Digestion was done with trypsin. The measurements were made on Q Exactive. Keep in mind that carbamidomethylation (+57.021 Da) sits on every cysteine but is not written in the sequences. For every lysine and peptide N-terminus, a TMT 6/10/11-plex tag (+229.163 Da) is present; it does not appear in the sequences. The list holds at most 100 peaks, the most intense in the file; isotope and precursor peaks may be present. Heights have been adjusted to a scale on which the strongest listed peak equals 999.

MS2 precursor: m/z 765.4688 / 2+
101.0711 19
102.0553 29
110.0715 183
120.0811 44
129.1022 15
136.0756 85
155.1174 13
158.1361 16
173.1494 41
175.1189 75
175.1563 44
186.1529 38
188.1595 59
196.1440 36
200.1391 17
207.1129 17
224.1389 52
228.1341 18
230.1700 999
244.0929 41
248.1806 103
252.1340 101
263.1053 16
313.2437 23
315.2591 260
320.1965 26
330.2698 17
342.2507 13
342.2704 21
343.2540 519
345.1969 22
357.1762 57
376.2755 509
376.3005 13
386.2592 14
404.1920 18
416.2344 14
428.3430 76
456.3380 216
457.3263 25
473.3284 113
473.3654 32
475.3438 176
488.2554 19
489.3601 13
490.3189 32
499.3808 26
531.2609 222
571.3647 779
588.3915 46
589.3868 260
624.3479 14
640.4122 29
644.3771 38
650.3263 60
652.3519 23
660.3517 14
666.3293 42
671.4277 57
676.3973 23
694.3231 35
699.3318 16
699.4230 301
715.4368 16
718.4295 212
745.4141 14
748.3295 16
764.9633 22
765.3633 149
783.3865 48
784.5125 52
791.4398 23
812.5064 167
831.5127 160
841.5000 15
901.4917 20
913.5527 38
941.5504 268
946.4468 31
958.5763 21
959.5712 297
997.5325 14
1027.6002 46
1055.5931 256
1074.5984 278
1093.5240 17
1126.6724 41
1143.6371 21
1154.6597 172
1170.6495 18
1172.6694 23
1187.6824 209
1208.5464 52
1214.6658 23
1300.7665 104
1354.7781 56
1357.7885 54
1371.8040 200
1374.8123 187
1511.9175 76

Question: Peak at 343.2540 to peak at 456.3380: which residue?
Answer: A difference of 113.0840 is observed; it matches leucine or isoleucine (L/I), residue mass 113.0841.

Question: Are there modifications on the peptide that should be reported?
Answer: None to report.

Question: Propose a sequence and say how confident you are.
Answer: LIDQLENVK
Certainty: 99%
Runners-up: none found

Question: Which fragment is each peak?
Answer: 230.1700 -> whole tag | 571.3647 -> b3 | 343.2540 -> b1 | 376.2755 -> y1 | 699.4230 -> b4 | 959.5712 -> y6 | 1074.5984 -> y7 | 941.5504 -> b6 | 589.3868 -> y3 | 315.2591 -> a1 | 1055.5931 -> b7 | 456.3380 -> b2 | 718.4295 -> y4 | 1187.6824 -> y8 | 475.3438 -> y2 | 1154.6597 -> b8 | 812.5064 -> b5 | 831.5127 -> y5 | 428.3430 -> a2 | 357.1762 -> internal IDQ | 671.4277 -> a4 | 784.5125 -> a5 | 1027.6002 -> a7 | 244.0929 -> internal DQ | 1126.6724 -> a8 | 913.5527 -> a6 | 102.0553 -> Imm-E | 101.0711 -> Imm-Q | 1170.6495 -> y8-NH3

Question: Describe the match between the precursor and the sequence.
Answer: The computed m/z is 765.4688; the error is therefore 0.0 ppm.

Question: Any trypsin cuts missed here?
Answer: No.

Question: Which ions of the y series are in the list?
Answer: y1, y2, y3, y4, y5, y6, y7 and y8.